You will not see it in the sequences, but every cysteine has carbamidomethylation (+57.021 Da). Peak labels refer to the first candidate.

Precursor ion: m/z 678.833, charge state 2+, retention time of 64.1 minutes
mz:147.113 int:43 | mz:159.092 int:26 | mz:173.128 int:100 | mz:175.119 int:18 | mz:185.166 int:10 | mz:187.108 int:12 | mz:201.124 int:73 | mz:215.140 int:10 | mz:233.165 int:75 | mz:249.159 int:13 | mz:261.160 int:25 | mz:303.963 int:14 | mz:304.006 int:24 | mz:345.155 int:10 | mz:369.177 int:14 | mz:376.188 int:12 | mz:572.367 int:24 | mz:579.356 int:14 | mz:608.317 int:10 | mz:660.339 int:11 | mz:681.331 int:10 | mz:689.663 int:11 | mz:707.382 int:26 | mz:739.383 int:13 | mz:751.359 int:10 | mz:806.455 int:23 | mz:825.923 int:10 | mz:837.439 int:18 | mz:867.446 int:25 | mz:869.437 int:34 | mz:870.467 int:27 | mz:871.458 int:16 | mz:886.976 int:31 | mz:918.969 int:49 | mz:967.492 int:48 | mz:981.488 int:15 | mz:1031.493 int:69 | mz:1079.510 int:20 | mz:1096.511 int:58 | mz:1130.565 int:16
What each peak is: 147.113: y1 +K; 579.356: y5; 739.383: y6 +C; 867.446: y8 +GA; 981.488: y9 +N; 1096.511: y10 +D; 261.160: b2 +FL; 376.188: b3 +D; 233.165: a2
Shortlist:
1) FLDNGACGYVLK | confident
Mods: only the fixed ones
Chemical formula: C61H93N15O18S
Matched intensity: 26%
Protein: 1-phosphatidylinositol 4,5-bisphosphate phosphodiesterase delta-1 (PLCD1, P10895)
Order not fixed by the main ion series: F1-L2, G5-A6, G8-L11

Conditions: Sample from Bos taurus. Recorded for this sample: material: testes parenchyma. Digested with trypsin. Fragmentation: HCD; instrument: Q Exactive.